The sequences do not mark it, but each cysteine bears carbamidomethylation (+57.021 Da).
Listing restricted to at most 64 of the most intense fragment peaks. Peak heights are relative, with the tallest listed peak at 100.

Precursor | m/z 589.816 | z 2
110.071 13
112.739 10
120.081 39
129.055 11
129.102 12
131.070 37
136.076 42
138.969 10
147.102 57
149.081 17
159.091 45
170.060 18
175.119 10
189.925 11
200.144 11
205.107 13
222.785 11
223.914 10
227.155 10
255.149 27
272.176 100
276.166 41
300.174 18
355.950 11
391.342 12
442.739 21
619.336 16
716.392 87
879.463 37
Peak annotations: [(175.119, "y1 +R"), (276.166, "y2 +T"), (619.336, "y5 +LTE"), (716.392, "y6 +P"), (879.463, "y7 +Y"), (300.174, "b2 +WI"), (272.176, "a2"), (136.076, "imm Y"), (159.091, "imm W")]
Ranking:
- WIYPLTETR	99%
Mods: none
Molecular formula: C56H83N13O15
Calculated mass: 1177.6132 Da
Intensity explained: 52%
Bonds covered: 5 of 8
Protein match: NusG domain-containing protein (HMPREF9195_01886, A0AA87NQ00)
Position in protein: 49-57
Measured neutral mass: 1177.617 Da
Order taken from the database: W1-I2, L5-E7

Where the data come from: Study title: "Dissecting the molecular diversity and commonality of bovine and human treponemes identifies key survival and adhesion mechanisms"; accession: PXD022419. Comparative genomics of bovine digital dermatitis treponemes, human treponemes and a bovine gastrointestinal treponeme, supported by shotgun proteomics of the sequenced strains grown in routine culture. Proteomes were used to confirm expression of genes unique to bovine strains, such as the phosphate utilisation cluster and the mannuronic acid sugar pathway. Conditions of this sample: material: cell pellet. The digestion used trypsin. Instrument: Q Exactive.